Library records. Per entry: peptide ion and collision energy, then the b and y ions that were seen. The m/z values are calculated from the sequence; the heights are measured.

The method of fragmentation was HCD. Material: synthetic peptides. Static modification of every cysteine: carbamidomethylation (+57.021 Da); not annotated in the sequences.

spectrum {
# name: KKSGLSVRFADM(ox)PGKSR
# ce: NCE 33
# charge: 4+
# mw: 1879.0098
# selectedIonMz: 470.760
mz	height	label
812.417	8	y15++
768.901	4	y14++
740.390	2	y13++
691.356	4	y6
683.848	10	y12++
668.856	2	b12++
640.332	4	y11++
595.338	21	b11++
590.798	1	y10++
584.646	6	y16+++
544.320	46	y5
541.947	6	y15+++
537.825	2	b10++
512.937	2	y14+++
512.748	1	y9++
493.929	2	y13+++
447.267	29	y4
397.228	3	b11+++
390.246	12	y3
346.181	7	y6++
293.145	1	y8+++
272.664	34	y5++
262.151	20	y2
257.197	5	b2
201.127	2	b6+++
175.119	26	y1
129.102	100	b2++
}

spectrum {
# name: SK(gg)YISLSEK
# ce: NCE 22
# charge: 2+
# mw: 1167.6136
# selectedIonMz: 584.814
mz	height	label
1022.515	4	b8
893.473	4	b7
839.451	100	y7
806.441	7	b6
693.357	2	b5
676.388	28	y6
606.325	16	b4
563.304	33	y5
541.298	12	y8++
493.241	17	b3
476.271	6	y4
447.240	1	b7++
363.187	12	y3
330.177	33	b2
276.155	3	y2
147.113	3	y1
}

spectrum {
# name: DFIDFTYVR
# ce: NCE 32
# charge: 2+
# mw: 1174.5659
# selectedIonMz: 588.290
mz	height	label
913.478	48	y7
800.394	100	y6
685.367	46	y5
538.298	19	y4
491.214	3	b4
437.251	7	y3
376.187	4	b3
274.187	3	y2
263.103	36	b2
175.119	8	y1
}

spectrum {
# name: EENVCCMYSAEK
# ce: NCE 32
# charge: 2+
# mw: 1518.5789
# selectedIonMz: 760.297
mz	height	label
1261.501	17	y10
1147.458	20	y9
1048.390	100	y8
888.359	44	y7
728.328	21	y6
597.288	34	y5
524.698	7	y8++
472.204	4	b4
434.225	46	y4
373.135	26	b3
347.193	18	y3
259.092	30	b2
147.113	17	y1
}

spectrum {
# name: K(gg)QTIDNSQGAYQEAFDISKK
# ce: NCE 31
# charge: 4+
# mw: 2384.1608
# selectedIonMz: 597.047
mz	height	label
1356.679	3	y12
1299.658	1	y11
1228.621	4	y10
1065.557	11	y9
937.499	25	y8
901.437	12	b7
900.924	9	y16++
843.410	6	y15++
814.405	14	b6
808.456	22	y7
786.389	14	y14++
742.873	15	y13++
737.419	24	y6
700.362	22	b5
678.843	100	y12++
660.813	2	b11++
650.333	11	y11++
614.814	26	y10++
590.351	17	y5
585.336	18	b4
579.281	3	b10++
543.762	2	b9++
533.282	7	y9++
475.324	12	y4
472.251	23	b3
469.253	2	y8++
451.222	16	b7++
407.706	4	b6++
404.732	3	y7++
371.204	22	b2
369.213	5	y6++
362.240	14	y3
350.685	1	b5++
275.208	6	y2
238.166	1	y4++
236.629	1	b3++
147.113	8	y1
}

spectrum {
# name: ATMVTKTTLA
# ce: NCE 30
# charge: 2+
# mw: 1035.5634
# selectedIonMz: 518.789
mz	height	label
947.523	4	b9
864.486	45	y8
834.439	19	b8
733.445	73	y7
634.377	100	y6
632.344	3	b6
533.329	21	y5
504.249	5	b5
432.747	9	y8++
405.234	7	y4
403.201	10	b4
304.133	16	b3
203.139	16	y2
173.092	52	b2
}